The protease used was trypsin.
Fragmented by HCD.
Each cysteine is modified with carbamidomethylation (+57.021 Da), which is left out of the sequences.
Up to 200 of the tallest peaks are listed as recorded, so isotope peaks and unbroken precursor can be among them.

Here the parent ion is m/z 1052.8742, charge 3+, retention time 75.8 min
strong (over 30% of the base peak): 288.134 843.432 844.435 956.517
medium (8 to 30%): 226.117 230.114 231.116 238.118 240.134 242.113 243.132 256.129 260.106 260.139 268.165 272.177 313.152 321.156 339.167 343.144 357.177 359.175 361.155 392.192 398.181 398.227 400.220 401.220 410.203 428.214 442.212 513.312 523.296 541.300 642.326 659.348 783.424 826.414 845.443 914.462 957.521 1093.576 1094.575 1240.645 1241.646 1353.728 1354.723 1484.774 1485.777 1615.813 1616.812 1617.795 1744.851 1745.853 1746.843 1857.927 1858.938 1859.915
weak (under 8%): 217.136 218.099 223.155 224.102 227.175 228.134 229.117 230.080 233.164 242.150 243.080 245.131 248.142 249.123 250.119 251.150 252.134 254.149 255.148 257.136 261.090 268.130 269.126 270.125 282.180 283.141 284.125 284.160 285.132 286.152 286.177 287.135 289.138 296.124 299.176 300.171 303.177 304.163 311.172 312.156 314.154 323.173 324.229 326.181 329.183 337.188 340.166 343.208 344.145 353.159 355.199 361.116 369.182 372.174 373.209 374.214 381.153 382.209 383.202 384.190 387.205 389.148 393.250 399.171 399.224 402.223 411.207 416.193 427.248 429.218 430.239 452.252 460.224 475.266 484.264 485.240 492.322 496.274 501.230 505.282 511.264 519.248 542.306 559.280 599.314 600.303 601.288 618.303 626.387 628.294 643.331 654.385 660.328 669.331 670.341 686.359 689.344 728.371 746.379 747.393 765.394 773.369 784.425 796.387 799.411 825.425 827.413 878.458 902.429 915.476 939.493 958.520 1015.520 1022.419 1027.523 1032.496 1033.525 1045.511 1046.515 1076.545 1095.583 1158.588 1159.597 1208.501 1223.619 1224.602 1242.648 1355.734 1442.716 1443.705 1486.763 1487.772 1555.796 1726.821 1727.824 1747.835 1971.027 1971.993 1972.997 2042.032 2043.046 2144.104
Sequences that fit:
- VMQTWLPASTALLEMMIFHLPSPSTAQR, probability 0.99
Mass error: +1.2 ppm
Matched intensity: 50%
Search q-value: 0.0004
Precursor neutral mass: 3155.601 Da
Residues whose order the peaks leave open: V1-Q3, W5-A11, P23-S24, Q27-R28
What each peak is: 303.177: y2 +QR; 374.214: y3 +A; 475.266: y4 +T; 659.348: y6 +PS; 746.379: y7 +S; 843.432: y8 +P; 956.517: y9 +L; 1093.576: y10 +H; 1240.645: y11 +F; 1353.728: y12 +I; 1484.774: y13 +M; 1615.813: y14 +M; 1744.851: y15 +E; 1857.927: y16 +L; 1971.027: y17 +L; 359.175: b3 +VMQ; 460.224: b4 +T; 286.152: y2-NH3; 642.326: y6-NH3; 728.371: y7-H2O; 825.425: y8-H2O; 826.414: y8-NH3; 939.493: y9-NH3; 1076.545: y10-NH3; 1223.619: y11-NH3; 799.411: y14-H2O(2+); 442.212: b4-H2O; 628.294: b5-H2O; 238.118: internal PAS-H2O; 256.129: internal PAS; 268.165: internal TAL-H2O; 282.180: internal LPA; 286.177: internal TAL; 343.144: internal MQT-H2O; 357.177: internal PAST; 361.155: internal MQT; 373.209: internal STAL; 398.181: internal QTW-H2O; 401.220: internal TWL; 416.193: internal QTW; 428.214: internal PASTA; 541.300: internal PASTAL; 344.145: internal MQT-H2O+i; 402.223: internal TWL+i; 429.218: internal PASTA+i; 542.306: internal PASTAL+i; 643.331: y6-NH3+i; 827.413: y8-NH3+i; 844.435: y8+i; 845.443: y8+2i; 957.521: y9+i; 958.520: y9+2i; 1094.575: y10+i; 1095.583: y10+2i; 1241.646: y11+i; 1242.648: y11+2i; 1354.723: y12+i; 1355.734: y12+2i; 1485.777: y13+i; 1616.812: y14+i; 1745.853: y15+i; 1746.843: y15+2i; 1747.835: y15+3i; 1858.938: y16+i